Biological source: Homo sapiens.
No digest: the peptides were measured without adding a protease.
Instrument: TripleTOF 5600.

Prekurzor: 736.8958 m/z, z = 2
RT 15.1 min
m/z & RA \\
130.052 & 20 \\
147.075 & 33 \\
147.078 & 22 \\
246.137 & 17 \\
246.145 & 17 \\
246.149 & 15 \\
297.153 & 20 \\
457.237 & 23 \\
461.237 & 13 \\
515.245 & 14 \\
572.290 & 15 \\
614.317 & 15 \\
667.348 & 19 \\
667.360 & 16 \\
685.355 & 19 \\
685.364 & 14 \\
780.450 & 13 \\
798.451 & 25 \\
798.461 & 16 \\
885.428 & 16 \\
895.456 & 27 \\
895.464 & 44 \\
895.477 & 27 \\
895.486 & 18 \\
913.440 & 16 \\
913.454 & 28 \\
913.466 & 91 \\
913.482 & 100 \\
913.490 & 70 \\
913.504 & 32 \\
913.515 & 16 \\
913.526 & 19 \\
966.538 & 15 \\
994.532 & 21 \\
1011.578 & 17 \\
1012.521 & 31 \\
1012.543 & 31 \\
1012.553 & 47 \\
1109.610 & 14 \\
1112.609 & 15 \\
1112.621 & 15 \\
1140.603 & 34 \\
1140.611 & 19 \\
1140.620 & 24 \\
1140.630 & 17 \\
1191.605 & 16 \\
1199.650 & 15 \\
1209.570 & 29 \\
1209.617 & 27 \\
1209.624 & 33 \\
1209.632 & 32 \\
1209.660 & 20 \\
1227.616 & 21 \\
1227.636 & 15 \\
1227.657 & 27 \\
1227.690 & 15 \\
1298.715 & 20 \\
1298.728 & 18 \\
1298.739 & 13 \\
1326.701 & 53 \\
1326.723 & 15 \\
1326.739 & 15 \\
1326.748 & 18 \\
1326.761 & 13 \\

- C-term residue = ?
  It is glutamine (Q).

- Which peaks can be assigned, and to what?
  130.052: y1-NH3+, 147.075: y1+, 246.145: y2+, 457.237: b9++, 461.237: y4+, 572.290: b6+, 614.317: b12++, 667.348: b7-H2O+, 685.364: b7+, 780.450: b8-H2O+, 798.451: b8+, 895.464: b9-H2O+, 913.466: b9+, 994.532: b10-H2O+, 1012.543: b10+, 1112.609: a11+, 1140.603: b11+, 1199.650: a12+, 1209.624: b12-H2O+, 1227.636: b12+, 1298.715: a13+, 1326.701: b13+

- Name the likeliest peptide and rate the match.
  EAASRGILDVQSVQ
ID confidence: firm
Close rivals: n/a

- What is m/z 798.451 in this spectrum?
  Peak m/z 798.451 -> b8+: the first 8 residues (EAASRGIL), charge 1+.

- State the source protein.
  Small VCP/p97-interacting protein (SVIP, Q8NHG7), residues 35 to 48.

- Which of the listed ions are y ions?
  y1, y2 and y4.